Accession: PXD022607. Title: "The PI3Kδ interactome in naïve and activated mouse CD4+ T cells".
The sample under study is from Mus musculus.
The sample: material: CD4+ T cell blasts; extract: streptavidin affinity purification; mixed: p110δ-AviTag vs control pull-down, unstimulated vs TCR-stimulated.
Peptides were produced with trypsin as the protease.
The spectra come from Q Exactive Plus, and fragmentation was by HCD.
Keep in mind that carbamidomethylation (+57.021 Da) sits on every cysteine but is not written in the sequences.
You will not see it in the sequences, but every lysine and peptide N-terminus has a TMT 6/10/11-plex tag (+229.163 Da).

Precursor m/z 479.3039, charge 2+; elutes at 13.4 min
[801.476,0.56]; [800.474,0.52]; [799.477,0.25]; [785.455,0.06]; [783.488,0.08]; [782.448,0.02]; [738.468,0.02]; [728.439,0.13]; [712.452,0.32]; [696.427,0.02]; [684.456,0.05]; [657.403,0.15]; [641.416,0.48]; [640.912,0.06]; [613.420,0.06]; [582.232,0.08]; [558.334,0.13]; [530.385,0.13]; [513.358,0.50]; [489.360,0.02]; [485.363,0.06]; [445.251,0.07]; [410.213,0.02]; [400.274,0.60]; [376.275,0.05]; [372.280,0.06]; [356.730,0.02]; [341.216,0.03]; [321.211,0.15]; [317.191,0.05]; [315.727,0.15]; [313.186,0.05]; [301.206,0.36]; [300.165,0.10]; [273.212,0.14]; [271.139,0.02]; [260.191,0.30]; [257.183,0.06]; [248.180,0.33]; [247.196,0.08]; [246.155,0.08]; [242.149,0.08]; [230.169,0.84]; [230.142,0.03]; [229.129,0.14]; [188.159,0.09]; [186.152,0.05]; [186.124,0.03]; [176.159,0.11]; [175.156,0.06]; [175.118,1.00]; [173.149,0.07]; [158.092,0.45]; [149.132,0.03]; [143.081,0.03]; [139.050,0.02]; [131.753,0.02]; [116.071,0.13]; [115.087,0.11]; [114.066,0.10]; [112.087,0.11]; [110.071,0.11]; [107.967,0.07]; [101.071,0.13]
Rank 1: AVLQAAR
Posterior probability: 0.98
PTMs: only the fixed ones
Calculated monoisotopic mass: 956.5970 Da
Mass error: -3.9 ppm
Share of listed intensity explained: 61%
Backbone bonds with an ion: 6 of 6
Observed mass: 956.593 Da
Residues whose order the peaks leave open: none
Annotation: immonium Q = 101.071, immonium R-NH3 = 112.087, AA-CO internal = 115.087, AA internal = 143.081, y1-NH3 = 158.092, y1 = 175.118, y2-NH3 = 229.129, whole tag = 230.169, LQ internal = 242.149, y2 = 246.155, QAA internal = 271.139, a1 = 273.212, y3-NH3 = 300.165, b1 = 301.206, LQA internal = 313.186, y3 = 317.191, VLQ internal = 341.216, a2 = 372.280, b2 = 400.274, y4 = 445.251, a3 = 485.363, b3 = 513.358, y5 = 558.334, a4 = 613.420, b4 = 641.416, y6 = 657.403, a5 = 684.456, b5 = 712.452, b6 = 783.488